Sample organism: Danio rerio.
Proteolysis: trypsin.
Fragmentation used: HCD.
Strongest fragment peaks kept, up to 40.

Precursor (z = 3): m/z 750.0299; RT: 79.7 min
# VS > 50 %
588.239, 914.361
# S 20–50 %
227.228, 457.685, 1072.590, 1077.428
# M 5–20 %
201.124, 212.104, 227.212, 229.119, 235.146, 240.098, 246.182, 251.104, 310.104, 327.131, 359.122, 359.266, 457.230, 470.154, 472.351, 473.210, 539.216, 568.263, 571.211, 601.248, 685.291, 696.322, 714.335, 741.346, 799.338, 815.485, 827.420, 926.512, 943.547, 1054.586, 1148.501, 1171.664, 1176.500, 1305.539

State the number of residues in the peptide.
19 residues.

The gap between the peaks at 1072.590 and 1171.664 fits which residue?
They sit 99.074 apart, and that matches valine (V) (residue mass 99.068).

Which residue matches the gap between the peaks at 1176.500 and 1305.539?
A residue mass of 129.043, that of glutamate (E), matches the observed gap of 129.039.

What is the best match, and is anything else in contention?
#1 SRDNDPNDYVEQDDILLVK, near certain, 99%

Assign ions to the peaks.
  246.182 y(2)
  359.266 y(3)
  472.351 y(4)
  815.485 y(7)
  943.547 y(8)
  1072.590 y(9)
  1171.664 y(10)
  473.210 b(4)
  588.239 b(5)
  685.291 b(6)
  799.338 b(7)
  914.361 b(8)
  457.685 b(8)++
  1077.428 b(9)
  539.216 b(9)++
  1176.500 b(10)
  1305.539 b(11)
  1054.586 y(9)-H2O
  571.211 b(5)-NH3
  1148.501 a(10)
  201.124 int(VE-CO)
  212.104 int(PN)
  229.119 int(VE)
  327.131 int(NDP)
  359.122 int(QDD)
  457.230 int(DDIL)

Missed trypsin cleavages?
Cleavage did not occur after R2; the total is 1.

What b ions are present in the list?
b4, b5, b6, b7, b8, b9, b10 and b11.

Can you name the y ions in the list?
y2, y3, y4, y7, y8, y9 and y10.